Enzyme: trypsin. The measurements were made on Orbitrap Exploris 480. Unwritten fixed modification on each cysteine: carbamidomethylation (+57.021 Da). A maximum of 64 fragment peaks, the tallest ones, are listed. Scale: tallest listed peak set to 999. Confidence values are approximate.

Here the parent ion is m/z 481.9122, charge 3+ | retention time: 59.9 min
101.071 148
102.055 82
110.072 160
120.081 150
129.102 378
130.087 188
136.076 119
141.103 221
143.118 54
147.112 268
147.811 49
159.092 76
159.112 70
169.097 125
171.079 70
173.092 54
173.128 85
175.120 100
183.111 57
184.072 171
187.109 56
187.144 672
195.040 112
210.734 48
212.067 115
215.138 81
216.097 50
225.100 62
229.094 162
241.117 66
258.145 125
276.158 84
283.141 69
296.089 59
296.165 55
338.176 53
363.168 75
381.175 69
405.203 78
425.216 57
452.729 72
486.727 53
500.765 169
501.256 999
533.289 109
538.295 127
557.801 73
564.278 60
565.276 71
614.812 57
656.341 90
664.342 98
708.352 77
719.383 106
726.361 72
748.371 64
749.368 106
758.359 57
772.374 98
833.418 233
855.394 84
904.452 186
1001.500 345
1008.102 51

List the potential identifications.
NNTIPANWKEQ[+0.9840]K - 0.99

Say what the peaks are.
y1+ +K: 147.112
y2+ +Q[+0.9840]: 276.158
y3+ +E: 405.203
y4+ +K: 533.289
y5+ +W: 719.383
y6+ +N: 833.418
y7+ +A: 904.452
y7++: 452.729
y8+ +P: 1001.500
y8++: 501.256
y9++ +I: 557.801
b2+ +NN: 229.094
y1-H2O+: 129.102
y1-NH3+: 130.087
y4-H2O++: 258.145
y11-H2O++: 656.341
b2-NH3+: 212.067
b4-H2O+: 425.216
PA-CO internal: 141.103
PA internal: 169.097
TI-CO internal: 187.144
TI internal: 215.138
NT internal: 216.097
PAN internal: 283.141
PANWKE internal: 726.361
imm E: 102.055
imm W: 159.092

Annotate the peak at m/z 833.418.
The signal at m/z 833.418 corresponds to y6+, namely the last 6 residues (NWKEQK), charge 1+.

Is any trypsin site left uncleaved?
The peptide has 1, after K9.

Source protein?
Mitochondrial inner membrane m-AAA protease component YTA12 (YTA12, P40341), residues 86 to 97.